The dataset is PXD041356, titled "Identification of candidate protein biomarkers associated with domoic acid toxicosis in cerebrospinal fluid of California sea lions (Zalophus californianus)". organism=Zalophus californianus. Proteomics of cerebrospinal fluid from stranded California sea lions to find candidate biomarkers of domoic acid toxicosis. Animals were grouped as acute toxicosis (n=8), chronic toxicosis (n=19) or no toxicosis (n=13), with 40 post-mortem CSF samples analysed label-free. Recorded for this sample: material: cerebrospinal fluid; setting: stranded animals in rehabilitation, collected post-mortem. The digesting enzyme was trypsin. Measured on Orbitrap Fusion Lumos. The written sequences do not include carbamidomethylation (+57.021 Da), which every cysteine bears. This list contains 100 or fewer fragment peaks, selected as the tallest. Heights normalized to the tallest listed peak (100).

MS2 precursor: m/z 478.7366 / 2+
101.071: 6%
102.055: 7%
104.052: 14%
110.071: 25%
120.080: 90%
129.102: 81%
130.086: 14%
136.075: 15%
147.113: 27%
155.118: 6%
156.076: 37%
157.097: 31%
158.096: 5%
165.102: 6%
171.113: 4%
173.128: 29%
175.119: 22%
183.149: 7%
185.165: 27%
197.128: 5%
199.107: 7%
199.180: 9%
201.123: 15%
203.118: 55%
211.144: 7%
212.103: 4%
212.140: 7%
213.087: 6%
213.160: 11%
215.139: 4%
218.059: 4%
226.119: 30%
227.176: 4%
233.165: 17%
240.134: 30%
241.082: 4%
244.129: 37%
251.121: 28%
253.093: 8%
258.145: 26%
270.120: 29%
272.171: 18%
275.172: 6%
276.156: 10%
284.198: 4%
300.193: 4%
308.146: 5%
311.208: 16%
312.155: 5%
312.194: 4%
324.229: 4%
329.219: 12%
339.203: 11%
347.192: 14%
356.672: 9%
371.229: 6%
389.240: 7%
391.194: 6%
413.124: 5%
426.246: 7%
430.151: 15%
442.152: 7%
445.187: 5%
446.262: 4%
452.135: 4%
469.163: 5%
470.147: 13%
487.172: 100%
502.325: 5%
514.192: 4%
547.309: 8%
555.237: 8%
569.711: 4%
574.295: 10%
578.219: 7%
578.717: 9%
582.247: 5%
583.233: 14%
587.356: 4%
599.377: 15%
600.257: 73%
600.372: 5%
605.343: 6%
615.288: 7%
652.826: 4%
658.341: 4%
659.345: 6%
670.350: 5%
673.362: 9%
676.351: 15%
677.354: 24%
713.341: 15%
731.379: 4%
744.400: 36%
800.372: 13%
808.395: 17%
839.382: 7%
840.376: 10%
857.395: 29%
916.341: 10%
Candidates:
- VGSLLGCNH, 0.99
Modifications: only the fixed ones
Chemical formula: C39H65N13O13S
Precursor error: +4.3 ppm
Bond coverage: 8 of 8
Organism: Zalophus californianus
Residues the ladder does not order: none
Explained peaks:
immonium H 110.071
a_2 129.102
y_1 156.076
b_2 157.097
b_3-H2O 226.119
int GSL-H2O 240.134
b_3 244.129
y_2-NH3 253.093
int GSL 258.145
y_2 270.120
int LLG 284.198
b_4-H2O 339.203
int GSLL 371.229
y_3-NH3 413.124
y_3 430.151
int LGCN 445.187
y_4-H2O 469.163
y_4-NH3 470.147
y_4 487.172
y_5-NH3 583.233
y_5 600.257
y_6 713.341
y_7 800.372
y_8-H2O 839.382
y_8 857.395
Further peaks fit a co-eluting peptide: FMETVAEK (2+, m/z 477.74): y_1 147.113, y_2 276.156, y_3 347.192, y_4 446.262, y_5 547.309, y_6 676.351